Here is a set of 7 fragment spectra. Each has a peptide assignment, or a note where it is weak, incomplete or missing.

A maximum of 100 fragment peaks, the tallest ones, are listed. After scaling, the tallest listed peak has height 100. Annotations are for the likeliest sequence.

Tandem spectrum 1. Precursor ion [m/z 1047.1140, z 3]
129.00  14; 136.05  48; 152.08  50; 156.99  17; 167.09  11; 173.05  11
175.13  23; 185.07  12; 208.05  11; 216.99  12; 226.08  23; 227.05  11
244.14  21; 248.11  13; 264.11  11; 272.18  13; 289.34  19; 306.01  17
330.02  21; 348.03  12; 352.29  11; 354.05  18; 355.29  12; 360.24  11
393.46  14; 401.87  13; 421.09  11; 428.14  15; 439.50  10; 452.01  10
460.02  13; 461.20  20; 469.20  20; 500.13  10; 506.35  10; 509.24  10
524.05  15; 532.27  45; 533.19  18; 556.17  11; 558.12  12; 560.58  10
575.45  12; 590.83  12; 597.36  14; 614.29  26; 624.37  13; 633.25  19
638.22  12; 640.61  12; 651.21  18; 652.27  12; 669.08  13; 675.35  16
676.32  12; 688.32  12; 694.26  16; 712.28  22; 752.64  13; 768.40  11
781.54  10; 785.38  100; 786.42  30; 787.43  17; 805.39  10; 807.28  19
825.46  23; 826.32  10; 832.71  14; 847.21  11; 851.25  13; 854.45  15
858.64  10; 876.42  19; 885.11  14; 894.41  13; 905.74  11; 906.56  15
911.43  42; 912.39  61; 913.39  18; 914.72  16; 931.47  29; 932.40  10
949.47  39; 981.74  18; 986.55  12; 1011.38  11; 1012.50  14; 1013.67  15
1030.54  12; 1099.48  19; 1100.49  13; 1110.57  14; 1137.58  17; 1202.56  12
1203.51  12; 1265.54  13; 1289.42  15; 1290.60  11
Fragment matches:
175.13,y1 +R
360.24,y3 +AN
461.20,y4 +T
532.27,y5 +A
688.32,y7 +GV
785.38,y8 +P
1110.57,y11 +TGS(+79.97)
712.28,b7
825.46,b8 +L
912.39,b9 +S
1137.58,b11 +PQ
1265.54,b12 +Q
633.25,b12(2+)
272.18,y2-NH3
614.29,y6-NH3
768.40,y8-NH3
854.45,y9-H3PO4
911.43,y10-H3PO4
1012.50,y11-H3PO4
1099.48,y12-H3PO4
1202.56,y13-H3PO4
244.14,b3-H2O
428.14,b5-H2O
894.41,b9-H2O
694.26,b7-H2O or y14(2+)
533.19,y5 isotope
786.42,y8 isotope
913.39,b9 isotope
1100.49,y12-H3PO4 isotope
1203.51,y13-H3PO4 isotope
Sequence: SSSPSEHLSPQQDGVDTSCSTGS(+79.97)PGVATANR
Confidence: 95%
Molecular formula: C121H196N39O55PS | Error: +0.1 ppm | Share of listed intensity explained: 40% | From protein: Sphingosine 1-phosphate receptor 5 (S1pr5, Q91X56) | Observed mass: 3138.320 Da | Order taken from the database: S1-H7, P10-Q11, D13-S20, T21-S23, G25-V26, A29-N30

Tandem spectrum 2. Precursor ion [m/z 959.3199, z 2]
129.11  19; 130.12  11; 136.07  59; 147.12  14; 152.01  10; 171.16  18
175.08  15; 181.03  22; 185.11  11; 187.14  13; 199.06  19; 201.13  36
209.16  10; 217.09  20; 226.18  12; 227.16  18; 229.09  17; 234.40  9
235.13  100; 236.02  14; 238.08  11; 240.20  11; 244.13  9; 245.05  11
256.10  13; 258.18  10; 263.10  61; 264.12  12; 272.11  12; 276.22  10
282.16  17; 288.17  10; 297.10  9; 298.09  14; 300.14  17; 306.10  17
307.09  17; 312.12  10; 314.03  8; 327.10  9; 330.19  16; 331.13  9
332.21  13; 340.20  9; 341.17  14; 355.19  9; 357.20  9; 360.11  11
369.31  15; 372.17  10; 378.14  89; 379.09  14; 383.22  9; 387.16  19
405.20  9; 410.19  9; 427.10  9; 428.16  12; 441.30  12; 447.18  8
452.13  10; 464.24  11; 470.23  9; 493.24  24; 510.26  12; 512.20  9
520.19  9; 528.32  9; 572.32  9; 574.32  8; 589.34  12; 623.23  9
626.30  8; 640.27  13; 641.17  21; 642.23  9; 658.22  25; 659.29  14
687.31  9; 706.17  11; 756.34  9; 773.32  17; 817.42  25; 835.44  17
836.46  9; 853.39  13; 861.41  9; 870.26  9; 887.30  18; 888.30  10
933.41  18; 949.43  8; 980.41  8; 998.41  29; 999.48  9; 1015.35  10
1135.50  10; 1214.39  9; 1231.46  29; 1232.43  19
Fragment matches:
147.12,y1 +K
276.22,y2 +E
405.20,y3 +E
520.19,y4 +D
687.31,y5 +S(+79.97)
263.10,b2 +DF
378.14,b3 +D
835.44,b7
949.43,b8 +N
1231.46,b10 +DS(+79.97)
129.11,y1-H2O
258.18,y2-H2O
589.34,y5-H3PO4
756.34,y6-H3PO4
245.05,b2-H2O
360.11,b3-H2O
817.42,b7-H2O
1214.39,b10-NH3
235.13,a2
379.09,b3 isotope
836.46,b7 isotope
1232.43,b10 isotope
Sequence: DFDISEQNDS(+79.97)S(+79.97)DEEK
Confidence: 95%
Molecular formula: C70H106N18O41P2 | Error: +0.7 ppm | Share of listed intensity explained: 32% | From protein: DnaJ homolog subfamily C member 1 (Dnajc1, Q61712) | Observed mass: 1916.625 Da | Order taken from the database: D1-F2, I4-Q7, D9-S10

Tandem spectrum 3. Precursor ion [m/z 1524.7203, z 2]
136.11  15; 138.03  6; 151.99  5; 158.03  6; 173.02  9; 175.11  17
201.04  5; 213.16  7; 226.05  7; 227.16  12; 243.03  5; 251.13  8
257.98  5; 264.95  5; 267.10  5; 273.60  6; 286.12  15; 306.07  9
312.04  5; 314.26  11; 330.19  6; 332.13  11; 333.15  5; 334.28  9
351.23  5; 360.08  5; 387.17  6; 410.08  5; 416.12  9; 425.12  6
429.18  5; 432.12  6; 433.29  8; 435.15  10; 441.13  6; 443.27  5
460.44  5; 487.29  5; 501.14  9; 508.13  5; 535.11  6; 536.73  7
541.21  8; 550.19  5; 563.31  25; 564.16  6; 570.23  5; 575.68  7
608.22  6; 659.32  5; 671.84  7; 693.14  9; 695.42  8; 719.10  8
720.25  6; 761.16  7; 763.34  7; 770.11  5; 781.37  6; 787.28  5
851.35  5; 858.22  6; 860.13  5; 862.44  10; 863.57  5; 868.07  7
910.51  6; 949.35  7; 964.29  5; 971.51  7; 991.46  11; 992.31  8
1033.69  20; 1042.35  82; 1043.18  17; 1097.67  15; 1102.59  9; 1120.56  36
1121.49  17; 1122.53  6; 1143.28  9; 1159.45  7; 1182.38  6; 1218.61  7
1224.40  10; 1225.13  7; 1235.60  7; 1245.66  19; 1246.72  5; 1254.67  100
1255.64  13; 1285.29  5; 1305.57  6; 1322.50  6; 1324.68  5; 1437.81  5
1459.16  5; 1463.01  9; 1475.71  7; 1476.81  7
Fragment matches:
175.11,y1 +R
563.31,y4 +LFQ
763.34,y6 +AE
862.44,y7 +V
991.46,y8 +E
1120.56,y9 +E
1235.60,y10 +D
1322.50,y11 +S
1042.35,y18(2+)
201.04,b2 +SL
158.03,y1-NH3
286.12,y2-NH3
432.12,y3-H2O
433.29,y3-NH3
1102.59,y9-H2O
1305.57,y11-NH3
541.21,b6-H3PO4
949.35,b9-NH3
1218.61,b12-H3PO4
1324.68,b25-H3PO4(2+)
173.02,a2
564.16,y4 isotope
863.57,y7 isotope
992.31,y8 isotope
1121.49,y9 isotope
Sequence: SLSSS(+79.97)PQAQPPRPAELSDEEVAELFQR
Confidence: 35%
Other possibilities: S(+79.97)LSSSPQAQPPRPAELSDEEVAELFQR, probability 20%; SLSS(+79.97)SPQAQPPRPAELSDEEVAELFQR, probability 20%; SLS(+79.97)SSPQAQPPRPAELSDEEVAELFQR, probability 20%
The site of the modification is ambiguous.
From protein: GRIP1-associated protein 1 (Gripap1, Q8VD04) | Observed mass: 3047.426 Da

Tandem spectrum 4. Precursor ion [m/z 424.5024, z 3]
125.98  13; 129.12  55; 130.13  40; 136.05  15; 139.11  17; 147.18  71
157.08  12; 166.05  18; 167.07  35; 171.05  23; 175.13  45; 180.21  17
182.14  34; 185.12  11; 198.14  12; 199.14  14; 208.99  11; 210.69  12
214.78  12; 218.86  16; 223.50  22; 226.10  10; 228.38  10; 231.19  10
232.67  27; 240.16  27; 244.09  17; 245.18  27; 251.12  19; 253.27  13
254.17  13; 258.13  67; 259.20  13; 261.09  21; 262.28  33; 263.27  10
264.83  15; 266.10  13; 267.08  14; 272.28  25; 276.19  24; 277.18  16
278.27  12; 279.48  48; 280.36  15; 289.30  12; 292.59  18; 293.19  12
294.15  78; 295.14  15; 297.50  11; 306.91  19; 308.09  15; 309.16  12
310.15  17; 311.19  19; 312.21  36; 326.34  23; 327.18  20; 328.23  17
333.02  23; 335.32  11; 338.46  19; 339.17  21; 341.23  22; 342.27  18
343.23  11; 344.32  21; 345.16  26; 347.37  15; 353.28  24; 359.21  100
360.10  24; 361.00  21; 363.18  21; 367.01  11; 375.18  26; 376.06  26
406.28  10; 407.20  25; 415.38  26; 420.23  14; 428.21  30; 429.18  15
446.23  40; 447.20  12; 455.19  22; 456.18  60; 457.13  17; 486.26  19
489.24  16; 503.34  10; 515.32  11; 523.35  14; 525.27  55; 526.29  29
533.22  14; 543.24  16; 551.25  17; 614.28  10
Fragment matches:
175.13,y1 +R
262.28,y2 +S
359.21,y3 +P
446.23,y4 +S
543.24,y5 +P
272.28,y5(2+)
406.28,y7(2+) +TS(+79.97)
294.15,b2 +RH
363.18,b3-H3PO4
182.14,b3-H3PO4(2+)
129.12,a1
360.10,y3 isotope
447.20,y4 isotope
Sequence: RHS(+79.97)TS(+79.97)PSPSR
Confidence: 60%
Other possibilities: RHS(+79.97)TSPS(+79.97)PSR, probability 25%; something else, probability 15%
The site of the modification is ambiguous.
From protein: U2 snRNP-associated SURP motif-containing protein (U2surp, Q6NV83) | Observed mass: 1270.485 Da

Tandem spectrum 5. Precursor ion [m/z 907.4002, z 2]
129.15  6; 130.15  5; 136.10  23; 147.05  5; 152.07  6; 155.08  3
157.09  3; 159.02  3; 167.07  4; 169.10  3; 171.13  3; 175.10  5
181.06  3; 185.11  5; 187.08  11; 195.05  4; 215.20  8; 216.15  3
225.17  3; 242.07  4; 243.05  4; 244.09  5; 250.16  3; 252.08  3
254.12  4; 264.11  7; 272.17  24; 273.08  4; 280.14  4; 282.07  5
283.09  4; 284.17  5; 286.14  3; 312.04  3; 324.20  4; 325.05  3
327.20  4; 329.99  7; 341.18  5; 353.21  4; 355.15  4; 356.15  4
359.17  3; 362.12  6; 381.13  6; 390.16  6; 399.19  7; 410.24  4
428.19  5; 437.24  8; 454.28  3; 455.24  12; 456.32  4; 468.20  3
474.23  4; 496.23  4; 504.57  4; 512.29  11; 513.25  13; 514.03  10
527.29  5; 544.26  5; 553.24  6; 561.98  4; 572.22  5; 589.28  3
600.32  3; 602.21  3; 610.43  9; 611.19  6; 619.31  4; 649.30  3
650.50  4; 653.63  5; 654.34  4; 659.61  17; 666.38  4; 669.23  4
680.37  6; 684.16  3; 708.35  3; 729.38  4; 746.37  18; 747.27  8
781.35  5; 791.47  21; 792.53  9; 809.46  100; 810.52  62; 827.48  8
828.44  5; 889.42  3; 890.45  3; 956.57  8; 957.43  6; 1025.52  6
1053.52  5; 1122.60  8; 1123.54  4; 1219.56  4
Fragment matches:
147.05,y1 +K
455.24,y4 +PPN
512.29,y5 +G
649.30,y6 +H
746.37,y7 +P
956.57,y9 +PL
659.61,y12(2+) +PPS(+79.97)
215.20,b2 +TL
129.15,y1-H2O
244.09,y2-NH3
341.18,y3-NH3
437.24,y4-H2O
729.38,y7-NH3
1025.52,y10-H3PO4
513.25,y10-H3PO4(2+)
1122.60,y11-H3PO4
1219.56,y12-H3PO4
610.43,y12-H3PO4(2+)
791.47,y14-H2O(2+)
284.17,b3-H3PO4
399.19,b4-H3PO4
496.23,b5-H3PO4
187.08,a2
456.32,y4 isotope
747.27,y7 isotope
957.43,y9 isotope
Sequence: TLS(+79.97)DPPS(+79.97)PLPHGPPNK
Confidence: 85%
Other possibilities: T(+79.97)LSDPPS(+79.97)PLPHGPPNK, probability 15%
The site of the modification is ambiguous.
Molecular formula: C74H118N20O29P2 | Error: +0.5 ppm | Share of listed intensity explained: 29% | From protein: Arf-GAP with SH3 domain, ANK repeat and PH domain-containing protein 1 (Asap1, Q9QWY8) | Observed mass: 1812.786 Da | Order taken from the database: T1-L2, S3-D4, P5-S7, P8-L9, P13-N15

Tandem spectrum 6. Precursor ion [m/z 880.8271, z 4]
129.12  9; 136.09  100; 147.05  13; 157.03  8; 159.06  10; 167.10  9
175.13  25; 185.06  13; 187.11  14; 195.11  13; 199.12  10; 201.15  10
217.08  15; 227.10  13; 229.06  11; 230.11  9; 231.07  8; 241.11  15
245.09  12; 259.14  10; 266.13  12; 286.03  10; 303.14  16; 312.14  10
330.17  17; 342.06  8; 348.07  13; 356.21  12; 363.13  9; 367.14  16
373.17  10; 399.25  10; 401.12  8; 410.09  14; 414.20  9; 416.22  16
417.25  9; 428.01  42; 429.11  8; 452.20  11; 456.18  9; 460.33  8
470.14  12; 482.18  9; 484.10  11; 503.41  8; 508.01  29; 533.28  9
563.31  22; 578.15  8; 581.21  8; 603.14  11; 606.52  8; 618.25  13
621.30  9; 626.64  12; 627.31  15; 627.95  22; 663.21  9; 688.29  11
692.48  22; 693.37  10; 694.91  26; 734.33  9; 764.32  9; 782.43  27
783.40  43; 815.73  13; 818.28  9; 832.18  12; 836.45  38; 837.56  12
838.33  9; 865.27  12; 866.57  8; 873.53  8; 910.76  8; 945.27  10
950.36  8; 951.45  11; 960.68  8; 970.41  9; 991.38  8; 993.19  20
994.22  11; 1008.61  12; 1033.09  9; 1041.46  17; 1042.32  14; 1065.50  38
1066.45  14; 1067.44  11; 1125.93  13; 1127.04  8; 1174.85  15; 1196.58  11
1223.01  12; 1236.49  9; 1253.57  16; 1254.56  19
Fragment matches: no ion series assigned
Sequence: not identified
Observed mass: 3519.279 Da

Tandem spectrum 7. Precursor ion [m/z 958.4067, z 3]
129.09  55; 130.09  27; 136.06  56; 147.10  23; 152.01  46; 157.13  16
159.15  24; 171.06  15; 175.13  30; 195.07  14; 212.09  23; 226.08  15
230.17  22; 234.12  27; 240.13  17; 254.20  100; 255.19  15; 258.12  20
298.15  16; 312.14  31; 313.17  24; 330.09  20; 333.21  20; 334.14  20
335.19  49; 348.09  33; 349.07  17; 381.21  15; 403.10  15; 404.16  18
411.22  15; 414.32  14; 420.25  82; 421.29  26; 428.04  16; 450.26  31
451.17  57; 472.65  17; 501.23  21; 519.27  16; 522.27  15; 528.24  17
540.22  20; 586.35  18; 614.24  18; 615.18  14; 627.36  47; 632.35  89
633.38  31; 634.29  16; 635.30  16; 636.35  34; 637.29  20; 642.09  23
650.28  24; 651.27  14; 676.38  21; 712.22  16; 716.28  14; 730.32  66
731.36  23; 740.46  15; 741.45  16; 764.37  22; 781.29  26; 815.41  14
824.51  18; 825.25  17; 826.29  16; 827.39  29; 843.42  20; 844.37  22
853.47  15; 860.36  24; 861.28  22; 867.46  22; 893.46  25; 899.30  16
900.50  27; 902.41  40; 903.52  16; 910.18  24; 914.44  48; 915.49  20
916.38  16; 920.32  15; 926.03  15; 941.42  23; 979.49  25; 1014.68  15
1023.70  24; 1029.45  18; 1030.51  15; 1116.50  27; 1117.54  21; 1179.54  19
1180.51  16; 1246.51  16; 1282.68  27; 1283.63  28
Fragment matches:
147.10,y1 +K
234.12,y2 +S
335.19,y3 +T
450.26,y4 +D
636.35,y5 +W
764.37,y6 +Q
979.49,y8 +SQ
1179.54,y10 +AE
254.20,b2 +RP
730.32,b6
827.39,b7 +P
414.32,b7(2+)
941.42,b8 +N
635.30,b11(2+) +TKV
867.46,y15-H3PO4(2+)
333.21,b3-H2O
420.25,b4-H3PO4
501.23,b4-NH3
129.09,y1-H2O or a1
632.35,b6-H3PO4 or b16(3+)
843.42,b8-H3PO4 or y14-H2O(2+)
926.03,prec-H3PO4(3+)
159.15,Imm-W
421.29,b4-H3PO4 isotope
731.36,b6 isotope
1180.51,y10 isotope
Sequence: RPPS(+79.97)PDPNTKVS(+79.97)EEAESQQWDTSK
Confidence: 95%
Molecular formula: C114H179N33O50P2 | Error: +1.0 ppm | Share of listed intensity explained: 36% | From protein: Spectrin beta chain, non-erythrocytic 1 (Sptbn1, Q62261) | Observed mass: 2872.198 Da | Order taken from the database: R1-P2, P3-D6, T9-V11, S12-E14, A15-E16, S17-Q18

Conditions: Species: Mus musculus. Analysis was carried out on Orbitrap Fusion Lumos. Fragment tolerance: 0.5 m/z.